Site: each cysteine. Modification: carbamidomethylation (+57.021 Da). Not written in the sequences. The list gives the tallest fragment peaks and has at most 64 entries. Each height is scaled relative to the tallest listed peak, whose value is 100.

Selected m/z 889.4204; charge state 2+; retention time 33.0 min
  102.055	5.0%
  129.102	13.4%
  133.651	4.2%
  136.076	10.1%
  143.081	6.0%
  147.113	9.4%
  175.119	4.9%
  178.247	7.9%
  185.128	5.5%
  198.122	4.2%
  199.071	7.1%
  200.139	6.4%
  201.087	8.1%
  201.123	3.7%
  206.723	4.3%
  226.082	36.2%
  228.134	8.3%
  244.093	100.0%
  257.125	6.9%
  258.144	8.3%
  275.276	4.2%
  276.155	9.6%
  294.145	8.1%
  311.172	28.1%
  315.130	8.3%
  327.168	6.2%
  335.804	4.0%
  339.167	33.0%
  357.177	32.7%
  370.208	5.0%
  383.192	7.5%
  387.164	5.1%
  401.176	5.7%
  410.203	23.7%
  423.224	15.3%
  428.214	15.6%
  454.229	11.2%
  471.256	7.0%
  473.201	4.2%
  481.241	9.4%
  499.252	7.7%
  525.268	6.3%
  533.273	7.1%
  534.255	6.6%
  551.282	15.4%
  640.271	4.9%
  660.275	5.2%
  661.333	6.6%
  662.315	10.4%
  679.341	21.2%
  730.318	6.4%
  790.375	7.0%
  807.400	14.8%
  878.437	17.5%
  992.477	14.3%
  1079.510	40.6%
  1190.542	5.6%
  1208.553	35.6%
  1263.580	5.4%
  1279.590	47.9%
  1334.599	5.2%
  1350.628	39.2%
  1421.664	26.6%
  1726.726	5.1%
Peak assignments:
| m/z | ion |
|---|---|
| 147.113 | y1 +K |
| 276.155 | y2 +E |
| 423.224 | y3 +F |
| 551.282 | y4 +Q |
| 679.341 | y5 +Q |
| 807.400 | y6 +Q |
| 878.437 | y7 +A |
| 992.477 | y8 +N |
| 1079.510 | y9 +S |
| 1208.553 | y10 +E |
| 1279.590 | y11 +A |
| 1350.628 | y12 +A |
| 1421.664 | y13 +A |
| 244.093 | b2 +EN |
| 357.177 | b3 +I |
| 428.214 | b4 +A |
| 499.252 | b5 +A |
| 129.102 | y1-H2O |
| 258.144 | y2-H2O |
| 533.273 | y4-H2O |
| 534.255 | y4-NH3 |
| 661.333 | y5-H2O |
| 662.315 | y5-NH3 |
| 790.375 | y6-NH3 |
| 1190.542 | y10-H2O |
| 226.082 | b2-H2O |
| 339.167 | b3-H2O |
| 410.203 | b4-H2O |
| 481.241 | b5-H2O |
| 102.055 | a1 |
| 471.256 | a5 |
| 143.081 | int(AA) |
| 185.128 | int(IA) |
| 200.139 | int(NI-CO) |
| 201.087 | int(AE) |
| 228.134 | int(NI) |
| 257.125 | int(QQ) |
| 370.208 | int(NIAA) |
| 401.176 | int(SNAQ) |
Peptide call: ENIAAAESNAQQQFEK
Reliability: very high
Modifications: none; Bonds covered: 14 of 15; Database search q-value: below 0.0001

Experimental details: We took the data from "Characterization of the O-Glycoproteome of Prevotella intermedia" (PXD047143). The biological source of the sample is Prevotella intermedia ATCC 25611 = DSM 20706. Experimental condition: strain: ATCC 25611. Proteins were cut into peptides with trypsin. The mass spectrometer was Orbitrap Fusion Lumos.